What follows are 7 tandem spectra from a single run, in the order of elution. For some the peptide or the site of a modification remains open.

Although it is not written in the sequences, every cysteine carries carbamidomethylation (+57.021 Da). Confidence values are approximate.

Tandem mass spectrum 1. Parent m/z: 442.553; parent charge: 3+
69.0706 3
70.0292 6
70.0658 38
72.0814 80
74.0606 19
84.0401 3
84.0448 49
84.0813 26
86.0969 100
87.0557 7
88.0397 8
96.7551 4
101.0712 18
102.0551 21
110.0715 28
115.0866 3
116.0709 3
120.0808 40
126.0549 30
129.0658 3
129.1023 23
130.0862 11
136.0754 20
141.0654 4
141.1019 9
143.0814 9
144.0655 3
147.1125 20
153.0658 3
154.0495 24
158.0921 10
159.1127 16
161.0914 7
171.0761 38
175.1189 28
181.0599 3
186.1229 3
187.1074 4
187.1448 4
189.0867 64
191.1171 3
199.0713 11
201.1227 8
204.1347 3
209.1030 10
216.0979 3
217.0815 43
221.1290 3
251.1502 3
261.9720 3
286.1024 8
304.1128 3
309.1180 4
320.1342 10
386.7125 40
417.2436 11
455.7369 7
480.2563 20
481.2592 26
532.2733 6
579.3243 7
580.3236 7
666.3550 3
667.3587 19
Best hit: ESQAHLQDLER, 95%
Fragment ions: E-H2O immonium = 84.0448, L/I immonium = 86.0969, D immonium = 88.0397, Q immonium = 101.0712, a1 = 102.0551, H immonium = 110.0715, y1-NH3 = 158.0921, y1 = 175.1189, a2 = 189.0867, b2-H2O = 199.0713, b2 = 217.0815, y3 = 417.2436, y7^2+ = 455.7369, y4 = 532.2733

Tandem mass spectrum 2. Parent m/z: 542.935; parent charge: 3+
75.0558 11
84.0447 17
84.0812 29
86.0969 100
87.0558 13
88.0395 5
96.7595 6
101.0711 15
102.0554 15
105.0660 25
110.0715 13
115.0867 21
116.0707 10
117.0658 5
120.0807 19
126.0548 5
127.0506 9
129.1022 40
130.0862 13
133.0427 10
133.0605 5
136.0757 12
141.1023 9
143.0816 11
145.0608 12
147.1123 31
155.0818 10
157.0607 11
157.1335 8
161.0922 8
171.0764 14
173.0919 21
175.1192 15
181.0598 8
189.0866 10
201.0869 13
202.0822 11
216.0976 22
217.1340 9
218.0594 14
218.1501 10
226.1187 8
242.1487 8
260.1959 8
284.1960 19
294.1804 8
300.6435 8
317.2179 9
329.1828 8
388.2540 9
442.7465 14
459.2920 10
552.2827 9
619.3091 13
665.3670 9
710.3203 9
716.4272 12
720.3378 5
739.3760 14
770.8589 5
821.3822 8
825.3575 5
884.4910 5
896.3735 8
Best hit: SNMGHSEPASGLAAVAK, 90%
Fragment ions: E-H2O immonium = 84.0447, K-NH3 immonium = 84.0812, L/I immonium = 86.0969, N immonium = 87.0558, E immonium = 102.0554, H immonium = 110.0715, y1-H2O = 129.1022, y1-NH3 = 130.0862, y1 = 147.1123, b2 = 202.0822, int. ASG = 216.0976, y2 = 218.1501, int. GLA = 242.1487, y3 = 317.2179, int. ASGL = 329.1828, y4 = 388.2540, y5 = 459.2920, y8 = 716.4272

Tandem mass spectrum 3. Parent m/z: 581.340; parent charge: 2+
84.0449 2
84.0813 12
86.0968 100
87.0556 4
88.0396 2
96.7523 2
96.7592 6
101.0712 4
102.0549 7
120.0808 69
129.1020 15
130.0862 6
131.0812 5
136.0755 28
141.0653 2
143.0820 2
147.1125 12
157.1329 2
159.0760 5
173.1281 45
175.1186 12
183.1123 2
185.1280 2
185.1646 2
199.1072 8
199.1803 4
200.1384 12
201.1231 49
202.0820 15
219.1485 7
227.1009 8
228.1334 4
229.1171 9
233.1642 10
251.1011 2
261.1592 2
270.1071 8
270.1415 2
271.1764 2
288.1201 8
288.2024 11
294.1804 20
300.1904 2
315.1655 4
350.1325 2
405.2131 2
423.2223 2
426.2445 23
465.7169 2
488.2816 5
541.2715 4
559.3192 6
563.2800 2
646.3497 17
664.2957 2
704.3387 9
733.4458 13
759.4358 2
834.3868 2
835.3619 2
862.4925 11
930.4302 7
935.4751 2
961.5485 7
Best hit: SLVESVSSLIK, 90%
Fragment ions: E-H2O immonium = 84.0449, K-NH3 immonium = 84.0813, L/I immonium = 86.0968, E immonium = 102.0549, y1-H2O = 129.1020, y1-NH3 = 130.0862, y1 = 147.1125, a2 = 173.1281, b2-H2O = 183.1123, b2 = 201.1231, b3 = 300.1904, y7 = 733.4458, y8 = 862.4925, y9 = 961.5485
Another precursor seems to contribute: SNIADYFPEYDGPPR, charge 3, m/z 580.93; its peaks: y1 = 175.1186, b2 = 202.0820, b3 = 315.1655, y4 = 426.2445, y5 = 541.2715, b6 = 664.2957, y6 = 704.3387, y8 = 930.4302

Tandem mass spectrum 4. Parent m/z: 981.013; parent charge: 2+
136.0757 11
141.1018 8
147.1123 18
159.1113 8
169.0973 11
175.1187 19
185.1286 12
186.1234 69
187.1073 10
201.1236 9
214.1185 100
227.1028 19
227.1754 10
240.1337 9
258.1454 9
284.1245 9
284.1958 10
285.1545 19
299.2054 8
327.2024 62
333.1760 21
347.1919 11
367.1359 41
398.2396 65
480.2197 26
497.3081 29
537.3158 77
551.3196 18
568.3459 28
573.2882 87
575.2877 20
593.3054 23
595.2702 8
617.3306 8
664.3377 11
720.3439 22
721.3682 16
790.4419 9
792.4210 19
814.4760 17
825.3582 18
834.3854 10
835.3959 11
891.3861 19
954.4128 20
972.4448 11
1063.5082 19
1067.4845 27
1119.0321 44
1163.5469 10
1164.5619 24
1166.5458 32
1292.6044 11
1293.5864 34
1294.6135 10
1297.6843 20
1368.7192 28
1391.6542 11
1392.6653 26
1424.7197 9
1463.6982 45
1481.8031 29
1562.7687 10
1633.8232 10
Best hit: DNHLLANFDLTGIPPAPR, 90%
Fragment ions: y1 = 175.1187, b3 = 367.1359, b4 = 480.2197, y5 = 537.3158, b5-H2O = 575.2877, b5 = 593.3054, b6 = 664.3377, y8-H2O = 790.4419, b12-NH3 = 1294.6135, y12 = 1297.6843, y13 = 1368.7192, b13 = 1424.7197, y14 = 1481.8031

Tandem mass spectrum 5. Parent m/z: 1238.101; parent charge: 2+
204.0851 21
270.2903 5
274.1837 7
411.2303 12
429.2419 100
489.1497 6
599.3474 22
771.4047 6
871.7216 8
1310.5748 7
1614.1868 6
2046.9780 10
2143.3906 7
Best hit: AVTGPTKDDDCEVLMMIGLPGAGK, 60%
Fragment ions: y5 = 429.2419, y7 = 599.3474, b19 = 2046.9780

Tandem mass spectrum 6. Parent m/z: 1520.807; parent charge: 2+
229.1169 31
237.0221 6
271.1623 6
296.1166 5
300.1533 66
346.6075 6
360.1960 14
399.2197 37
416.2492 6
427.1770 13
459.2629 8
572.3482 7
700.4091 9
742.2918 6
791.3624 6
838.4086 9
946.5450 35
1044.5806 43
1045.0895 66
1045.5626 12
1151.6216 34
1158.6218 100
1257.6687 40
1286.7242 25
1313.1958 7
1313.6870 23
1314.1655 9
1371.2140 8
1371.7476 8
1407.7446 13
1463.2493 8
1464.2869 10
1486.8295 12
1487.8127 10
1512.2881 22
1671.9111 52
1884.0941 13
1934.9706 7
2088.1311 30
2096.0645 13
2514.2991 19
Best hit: DLAVQPDVDGFLVGGASLKPDFVQIVNAR, 99%
Fragment ions: b2 = 229.1169, b3 = 300.1533, y3 = 360.1960, b4 = 399.2197, int. PDVD = 427.1770, y4 = 459.2629, y5 = 572.3482, y6 = 700.4091, y8 = 946.5450, y20^2+ = 1044.5806, y20^2+ isotope = 1045.0895, y22^2+ = 1151.6216, y10 = 1158.6218, y24^2+ = 1257.6687, y11 = 1286.7242, y25-NH3^2+ = 1313.1958, y25-NH3^2+ isotope = 1313.6870, y26^2+ = 1371.2140, y13 = 1486.8295, p-NH3^2+ = 1512.2881, y16 = 1671.9111, y18 = 1884.0941, y20 = 2088.1311, y24 = 2514.2991

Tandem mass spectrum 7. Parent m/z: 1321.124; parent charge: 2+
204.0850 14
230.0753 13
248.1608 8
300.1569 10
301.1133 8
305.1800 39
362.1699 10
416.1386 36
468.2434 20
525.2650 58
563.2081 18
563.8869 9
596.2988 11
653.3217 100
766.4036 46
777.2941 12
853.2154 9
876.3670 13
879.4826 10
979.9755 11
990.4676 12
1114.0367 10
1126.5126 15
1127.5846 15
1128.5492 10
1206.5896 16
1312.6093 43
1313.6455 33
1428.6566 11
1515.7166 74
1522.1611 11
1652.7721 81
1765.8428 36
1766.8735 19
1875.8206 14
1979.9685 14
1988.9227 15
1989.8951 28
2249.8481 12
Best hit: NDADFVDVIHSDADTFLLGAGYGTK, 99%
Fragment ions: b2 = 230.0753, y2 = 248.1608, b3 = 301.1133, y3 = 305.1800, int. DFV = 362.1699, b4 = 416.1386, y4 = 468.2434, y5 = 525.2650, b5 = 563.2081, y6 = 596.2988, y7 = 653.3217, y8 = 766.4036, b7 = 777.2941, b8 = 876.3670, y9 = 879.4826, y19^2+ = 990.4676, b10 = 1126.5126, y11 = 1127.5846, y23^2+ = 1206.5896, p-NH3^2+ = 1312.6093, y13 = 1313.6455, y15 = 1515.7166, y16 = 1652.7721, y17 = 1765.8428, b17 = 1875.8206, y19 = 1979.9685, b18 = 1988.9227

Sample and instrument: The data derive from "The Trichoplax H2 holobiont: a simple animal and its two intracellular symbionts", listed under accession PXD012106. The sample is from Trichoplax sp. H2. Digestion enzyme: trypsin. The spectra come from Q Exactive, and fragmentation was by HCD.